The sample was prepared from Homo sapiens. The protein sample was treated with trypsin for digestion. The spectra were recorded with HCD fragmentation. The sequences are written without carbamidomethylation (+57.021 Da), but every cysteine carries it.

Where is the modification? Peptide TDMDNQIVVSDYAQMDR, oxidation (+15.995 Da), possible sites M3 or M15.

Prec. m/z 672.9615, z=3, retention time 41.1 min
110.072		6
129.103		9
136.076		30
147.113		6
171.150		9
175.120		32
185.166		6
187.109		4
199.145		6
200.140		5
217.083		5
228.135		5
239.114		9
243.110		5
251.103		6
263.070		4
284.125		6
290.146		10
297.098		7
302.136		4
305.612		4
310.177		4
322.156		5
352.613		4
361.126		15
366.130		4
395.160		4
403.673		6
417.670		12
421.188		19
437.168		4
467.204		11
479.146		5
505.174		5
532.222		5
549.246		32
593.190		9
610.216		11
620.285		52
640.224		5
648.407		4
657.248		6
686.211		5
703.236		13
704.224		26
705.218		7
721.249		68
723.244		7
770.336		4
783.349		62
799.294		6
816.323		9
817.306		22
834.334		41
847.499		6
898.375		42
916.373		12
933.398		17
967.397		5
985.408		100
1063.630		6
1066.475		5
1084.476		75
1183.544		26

Site assignment: M3 (TDM(ox)DNQIVVSDYAQMDR). The modification must be on M3, not on M15, to fit b(6) at 721.249, y(8) at 985.408 and y(9) at 1084.476.

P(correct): 99%
Interpreted peaks:
imm. Y 136.076
internal VV-CO 171.150
y(1) 175.120
internal VS 187.109
internal VV 199.145
b(2) 217.083
internal NQ 243.110
internal DM(ox) 263.070
y(2) 290.146
y(5)-NH3++ 302.136
internal SDY 366.130
y(3) 421.188
internal SDYA 437.168
b(4) 479.146
internal M(ox)DNQ 505.174
y(4)-NH3 532.222
y(4) 549.246
b(5) 593.190
y(5) 620.285
b(6)-CH4SO 657.248
b(6)-H2O 703.236
b(6)-NH3 704.224
b(6) 721.249
b(7)-CH4SO 770.336
y(6) 783.349
b(7)-H2O 816.323
b(7)-NH3 817.306
b(7) 834.334
y(7) 898.375
b(8)-NH3 916.373
b(8) 933.398
y(8)-H2O 967.397
y(8) 985.408
y(9)-H2O 1066.475
y(9) 1084.476
y(10) 1183.544